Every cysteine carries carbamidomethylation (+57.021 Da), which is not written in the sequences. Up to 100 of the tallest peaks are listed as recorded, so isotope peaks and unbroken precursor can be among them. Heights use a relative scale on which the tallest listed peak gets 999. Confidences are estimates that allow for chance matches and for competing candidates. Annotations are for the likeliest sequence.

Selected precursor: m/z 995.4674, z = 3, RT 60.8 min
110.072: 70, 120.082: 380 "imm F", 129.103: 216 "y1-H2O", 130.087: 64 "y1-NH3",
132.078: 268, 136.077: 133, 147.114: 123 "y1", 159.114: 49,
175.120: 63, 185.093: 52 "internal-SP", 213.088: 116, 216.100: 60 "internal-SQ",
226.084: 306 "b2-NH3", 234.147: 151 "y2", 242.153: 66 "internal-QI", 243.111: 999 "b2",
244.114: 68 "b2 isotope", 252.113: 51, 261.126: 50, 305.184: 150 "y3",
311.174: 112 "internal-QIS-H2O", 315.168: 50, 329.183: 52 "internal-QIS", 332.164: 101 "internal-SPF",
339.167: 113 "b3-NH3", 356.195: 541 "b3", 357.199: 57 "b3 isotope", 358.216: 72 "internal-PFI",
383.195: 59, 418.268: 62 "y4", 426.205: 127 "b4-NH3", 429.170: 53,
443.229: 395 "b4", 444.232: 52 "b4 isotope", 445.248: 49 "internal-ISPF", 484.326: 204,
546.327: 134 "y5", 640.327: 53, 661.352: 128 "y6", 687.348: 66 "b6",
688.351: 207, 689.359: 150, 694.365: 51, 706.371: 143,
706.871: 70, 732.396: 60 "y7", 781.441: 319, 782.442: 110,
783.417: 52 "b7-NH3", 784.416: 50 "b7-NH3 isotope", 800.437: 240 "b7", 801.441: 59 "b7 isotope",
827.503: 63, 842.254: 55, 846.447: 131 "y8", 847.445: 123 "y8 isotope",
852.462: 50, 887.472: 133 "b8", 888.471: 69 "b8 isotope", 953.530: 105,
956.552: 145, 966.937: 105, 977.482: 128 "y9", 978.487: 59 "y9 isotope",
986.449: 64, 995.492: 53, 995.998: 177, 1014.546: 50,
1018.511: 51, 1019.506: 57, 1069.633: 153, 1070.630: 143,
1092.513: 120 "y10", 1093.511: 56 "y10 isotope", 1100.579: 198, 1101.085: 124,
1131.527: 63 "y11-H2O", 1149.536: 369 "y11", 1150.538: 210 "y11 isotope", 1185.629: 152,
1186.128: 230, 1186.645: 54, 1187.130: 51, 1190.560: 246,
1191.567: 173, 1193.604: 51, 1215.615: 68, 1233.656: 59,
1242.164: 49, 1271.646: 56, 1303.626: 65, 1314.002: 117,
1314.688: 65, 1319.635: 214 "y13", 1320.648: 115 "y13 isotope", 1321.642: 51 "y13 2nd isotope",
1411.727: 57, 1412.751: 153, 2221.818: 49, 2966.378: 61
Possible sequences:
* NQISPFISQMCN[Deamidated]MLGLGDMNADQLASK - low
* NQISPFISQ[Deamidated]MCNMLGLGDMNADQLASK - very low

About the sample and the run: Organism of origin: Homo sapiens. Protease used: trypsin. Method used for fragmentation: HCD.